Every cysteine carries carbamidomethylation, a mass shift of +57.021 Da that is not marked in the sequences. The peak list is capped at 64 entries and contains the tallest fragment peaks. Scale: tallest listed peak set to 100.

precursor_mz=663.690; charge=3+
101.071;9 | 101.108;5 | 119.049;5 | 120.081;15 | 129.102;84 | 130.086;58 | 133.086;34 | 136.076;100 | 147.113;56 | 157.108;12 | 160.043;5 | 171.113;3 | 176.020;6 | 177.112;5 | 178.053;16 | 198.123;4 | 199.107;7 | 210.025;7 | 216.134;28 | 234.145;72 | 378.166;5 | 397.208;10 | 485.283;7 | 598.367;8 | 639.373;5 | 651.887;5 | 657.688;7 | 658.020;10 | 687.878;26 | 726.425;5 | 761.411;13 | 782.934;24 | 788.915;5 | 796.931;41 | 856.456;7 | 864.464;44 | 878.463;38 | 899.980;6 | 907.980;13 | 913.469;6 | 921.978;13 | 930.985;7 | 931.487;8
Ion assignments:
- immonium Q, 101.07
- immonium K, 101.11
- immonium F, 120.08
- y1-H2O, 129.10
- y1-NH3, 130.09
- immonium Y, 136.08
- y1, 147.11
- y3^2, 199.11
- y2-H2O, 216.13
- y2, 234.15
- y3, 397.21
- b4, 485.28
- b5, 598.37
- p-H2O^3, 657.69
- p-NH3^3, 658.02
- b11^2, 687.88
- b6, 726.43
- b12^2, 761.41
- b13^2, 796.93
- b14^2, 878.46
- y15-H2O^2, 907.98
- b15-NH3^2, 913.47
- b15^2, 921.98
Putative peptide: RQLSLQTYIRDFAYSK, probability 99%
Formula: C90H141N25O26 | Calculated mass: 1988.0480 Da | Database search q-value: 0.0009

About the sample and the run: This one is from Macrostomum lignano. Sample details: strain: DV1; material: adhesive footprints. Digest: trypsin. How were the spectra acquired? On Q Exactive, using HCD.